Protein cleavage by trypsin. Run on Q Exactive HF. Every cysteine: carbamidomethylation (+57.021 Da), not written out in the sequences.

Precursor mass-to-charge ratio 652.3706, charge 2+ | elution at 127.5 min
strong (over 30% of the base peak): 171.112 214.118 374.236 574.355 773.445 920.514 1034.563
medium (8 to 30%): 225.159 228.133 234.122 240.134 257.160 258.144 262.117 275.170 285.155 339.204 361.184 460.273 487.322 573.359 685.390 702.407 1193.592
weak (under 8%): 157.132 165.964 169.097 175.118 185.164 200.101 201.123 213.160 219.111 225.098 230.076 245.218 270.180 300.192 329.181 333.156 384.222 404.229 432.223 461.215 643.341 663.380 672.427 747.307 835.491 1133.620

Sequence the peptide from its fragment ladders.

Converting the precursor at m/z 652.3706 (2+) to neutral mass gives 1302.727 Da.

y ladder as read from the C-terminus, with water plus a proton (19.018) as the base:
y2 275.170: +256.152 = perhaps K + Q (order unknown)
y3 374.236: +99.066 = V
y4 487.322: +113.086 = L/I
y5 574.355: +87.033 = S
y6 702.407: +128.052 = Q
y7 773.445: +71.038 = A
y8 920.514: +147.069 = F
y9 1034.563: +114.049 = N
y10 1133.620: +99.057 = V
MH+ - last y ion: 170.11 = perhaps A + V, or G + L/I (order unknown)

Take a proton (1.007) as the start and read the b series from the N-terminus:
b2 171.112: +170.105 = perhaps A + V, or G + L/I (order unknown)
b3 270.180: +99.068 = V
b4 384.222: +114.042 = N

These singly charged ions give only part of the sequence: (170.105 Da)VNFAQSLV(256.152 Da). Read L as L or I.

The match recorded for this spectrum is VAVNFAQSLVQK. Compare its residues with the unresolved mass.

Gap 170.105 -> VA (170.106)
Gap 256.152 -> QK (256.154)
Whole peptide: calculated 1302.730 Da, measured 1302.727.

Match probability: 99%
Peak annotations:
mz,ion
171.112,b2
773.445,y7
1034.563,y9
920.514,y8
214.118,internal VN
574.355,y5
374.236,y3
702.407,y6
258.144,y2-NH3
275.170,y2
257.160,y2-H2O
234.122,internal NF-CO
685.390,y6-NH3
285.155,internal AVN
262.117,internal NF
487.322,y4
228.133,internal VQ
361.184,internal VNF
270.180,b3
1133.620,y10
384.222,b4
185.164,internal LV-CO
432.223,internal AVNF
213.160,internal LV
461.215,internal NFAQ
333.156,internal NFA
300.192,internal SLV
329.181,internal QSL
219.111,internal FA
201.123,internal SL
200.101,internal AQ